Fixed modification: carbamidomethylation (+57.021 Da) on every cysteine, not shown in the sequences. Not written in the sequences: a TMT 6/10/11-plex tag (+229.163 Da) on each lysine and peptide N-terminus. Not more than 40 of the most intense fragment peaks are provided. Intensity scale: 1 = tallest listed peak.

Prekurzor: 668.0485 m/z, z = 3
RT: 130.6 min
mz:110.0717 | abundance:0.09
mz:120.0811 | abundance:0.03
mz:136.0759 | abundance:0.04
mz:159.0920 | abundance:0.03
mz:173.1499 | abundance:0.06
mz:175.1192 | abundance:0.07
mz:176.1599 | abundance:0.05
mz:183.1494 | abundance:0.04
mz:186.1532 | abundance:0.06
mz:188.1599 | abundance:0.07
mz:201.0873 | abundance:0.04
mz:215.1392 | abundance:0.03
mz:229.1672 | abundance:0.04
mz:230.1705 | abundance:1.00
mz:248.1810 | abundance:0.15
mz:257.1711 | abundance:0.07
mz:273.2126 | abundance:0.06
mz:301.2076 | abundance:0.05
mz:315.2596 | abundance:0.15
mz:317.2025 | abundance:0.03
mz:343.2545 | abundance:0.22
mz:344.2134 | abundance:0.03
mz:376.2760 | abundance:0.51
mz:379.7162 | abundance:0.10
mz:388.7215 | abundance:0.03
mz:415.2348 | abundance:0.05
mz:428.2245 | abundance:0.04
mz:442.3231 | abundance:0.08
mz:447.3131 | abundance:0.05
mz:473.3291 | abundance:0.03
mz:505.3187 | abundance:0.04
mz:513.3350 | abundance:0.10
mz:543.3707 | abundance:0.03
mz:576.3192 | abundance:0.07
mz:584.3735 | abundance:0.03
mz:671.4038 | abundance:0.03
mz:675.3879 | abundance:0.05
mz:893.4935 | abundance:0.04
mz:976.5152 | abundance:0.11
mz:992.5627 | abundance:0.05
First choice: SGTTVTAEIIESAHK [confident, 99%]
Modifications: only the fixed ones; Precursor mass error: +4.4 ppm; Bonds covered: 8 of 14; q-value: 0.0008; Precursor neutral mass: 2001.124 Da; Order taken from the database: G2-T4, T6-E8, I9-E11
Fragment ions:
mz:110.0717 | abundance:0.09 | id:H immonium
mz:120.0811 | abundance:0.03 | id:n/a
mz:136.0759 | abundance:0.04 | id:n/a
mz:159.0920 | abundance:0.03 | id:n/a
mz:173.1499 | abundance:0.06 | id:n/a
mz:175.1192 | abundance:0.07 | id:n/a
mz:176.1599 | abundance:0.05 | id:n/a
mz:183.1494 | abundance:0.04 | id:n/a
mz:186.1532 | abundance:0.06 | id:n/a
mz:188.1599 | abundance:0.07 | id:n/a
mz:201.0873 | abundance:0.04 | id:n/a
mz:215.1392 | abundance:0.03 | id:n/a
mz:229.1672 | abundance:0.04 | id:n/a
mz:230.1705 | abundance:1.00 | id:tag ion
mz:248.1810 | abundance:0.15 | id:n/a
mz:257.1711 | abundance:0.07 | id:y2(2+)
mz:273.2126 | abundance:0.06 | id:n/a
mz:301.2076 | abundance:0.05 | id:n/a
mz:315.2596 | abundance:0.15 | id:n/a
mz:317.2025 | abundance:0.03 | id:b1
mz:343.2545 | abundance:0.22 | id:n/a
mz:344.2134 | abundance:0.03 | id:n/a
mz:376.2760 | abundance:0.51 | id:y1
mz:379.7162 | abundance:0.10 | id:n/a
mz:388.7215 | abundance:0.03 | id:n/a
mz:415.2348 | abundance:0.05 | id:n/a
mz:428.2245 | abundance:0.04 | id:n/a
mz:442.3231 | abundance:0.08 | id:n/a
mz:447.3131 | abundance:0.05 | id:n/a
mz:473.3291 | abundance:0.03 | id:n/a
mz:505.3187 | abundance:0.04 | id:n/a
mz:513.3350 | abundance:0.10 | id:y2
mz:543.3707 | abundance:0.03 | id:n/a
mz:576.3192 | abundance:0.07 | id:b4
mz:584.3735 | abundance:0.03 | id:y3
mz:671.4038 | abundance:0.03 | id:y4
mz:675.3879 | abundance:0.05 | id:b5
mz:893.4935 | abundance:0.04 | id:n/a
mz:976.5152 | abundance:0.11 | id:b8
mz:992.5627 | abundance:0.05 | id:n/a

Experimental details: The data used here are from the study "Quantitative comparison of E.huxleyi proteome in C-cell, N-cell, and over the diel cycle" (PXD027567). In terms of species, the sample is from Emiliania huxleyi. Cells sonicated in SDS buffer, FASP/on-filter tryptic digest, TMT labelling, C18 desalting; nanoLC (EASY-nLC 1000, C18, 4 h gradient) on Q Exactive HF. The sample was digested using trypsin. The instrument was Q Exactive HF, and the fragmentation method was HCD.